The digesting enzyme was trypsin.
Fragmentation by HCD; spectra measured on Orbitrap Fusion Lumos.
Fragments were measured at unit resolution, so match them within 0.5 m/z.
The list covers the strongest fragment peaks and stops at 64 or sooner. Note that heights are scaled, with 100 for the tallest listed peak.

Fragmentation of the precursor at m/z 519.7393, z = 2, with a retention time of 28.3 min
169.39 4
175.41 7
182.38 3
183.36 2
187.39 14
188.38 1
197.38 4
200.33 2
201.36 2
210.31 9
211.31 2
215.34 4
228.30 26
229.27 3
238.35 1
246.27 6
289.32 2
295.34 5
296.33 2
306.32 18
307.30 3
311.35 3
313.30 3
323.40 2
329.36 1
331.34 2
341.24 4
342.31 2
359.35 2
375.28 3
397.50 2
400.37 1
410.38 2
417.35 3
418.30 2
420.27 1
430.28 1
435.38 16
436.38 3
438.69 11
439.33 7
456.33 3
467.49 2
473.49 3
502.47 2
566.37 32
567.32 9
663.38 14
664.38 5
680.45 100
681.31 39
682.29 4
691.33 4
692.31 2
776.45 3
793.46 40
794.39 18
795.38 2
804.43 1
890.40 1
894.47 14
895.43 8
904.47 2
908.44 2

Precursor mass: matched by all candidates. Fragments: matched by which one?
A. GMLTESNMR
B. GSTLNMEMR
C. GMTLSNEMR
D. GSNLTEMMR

B
b and y ions with a match: 3 for A, 11 for B, 4 for C and 5 for D.

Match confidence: very high
Peak assignments:
ion	m/z
y1+	175.41
y2+	306.32
y3+	435.38
y4+	566.37
y5+	680.45
y6+	793.46
y6++	397.50
y7+	894.47
b3+	246.27
b4+	359.35
b5+	473.49
y2-NH3+	289.32
y3-H2O+	417.35
y5-NH3+	663.38
y6-NH3+	776.45
b3-H2O+	228.30
b5-NH3+	456.33
a4+	331.34
y3+ 13C	436.38
y4+ 13C	567.32
y5-NH3+ 13C	664.38
y5+ 13C	681.31
y6+ 13C	794.39
y7+ 13C	895.43